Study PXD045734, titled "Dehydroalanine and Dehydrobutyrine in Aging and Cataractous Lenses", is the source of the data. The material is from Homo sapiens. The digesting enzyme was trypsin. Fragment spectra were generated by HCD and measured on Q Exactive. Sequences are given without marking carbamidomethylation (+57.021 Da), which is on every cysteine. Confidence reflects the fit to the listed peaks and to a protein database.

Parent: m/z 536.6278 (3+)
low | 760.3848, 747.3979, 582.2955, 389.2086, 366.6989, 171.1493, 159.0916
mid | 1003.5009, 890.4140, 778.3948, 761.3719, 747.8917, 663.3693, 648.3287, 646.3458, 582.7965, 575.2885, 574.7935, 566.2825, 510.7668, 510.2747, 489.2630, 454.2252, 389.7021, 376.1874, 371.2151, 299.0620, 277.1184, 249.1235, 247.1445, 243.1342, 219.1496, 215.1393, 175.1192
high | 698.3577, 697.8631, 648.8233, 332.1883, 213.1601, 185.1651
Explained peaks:
  175.1192 y1
  185.1651 a2
  213.1601 b2
  215.1393 int(EL-CO)
  219.1496 int(VF-CO)
  243.1342 int(EL)
  247.1445 int(VF)
  249.1235 int(FE-CO)
  277.1184 int(FE)
  332.1883 y5++
  371.2151 y3-NH3
  376.1874 int(VFE)
  389.7021 y6++
  454.2252 y7++
  510.7668 y8++
  566.2825 y9-H2O++
  575.2885 y9++
  646.3458 y5-NH3
  648.8233 y10++
  663.3693 y5
  698.3577 y11++
  747.8917 y12++
  761.3719 y6-NH3
  778.3948 y6
  890.4140 y7-NH3
  1003.5009 y8-NH3
Peptide candidates:
  LVVFELEN[+0.9840]FQGRR	secure
Formula: C73H114N20O21 | Intensity explained: 84% | Bonds covered: 9 of 12 | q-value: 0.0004 | Species: Homo sapiens | Order taken from the database: F9-R12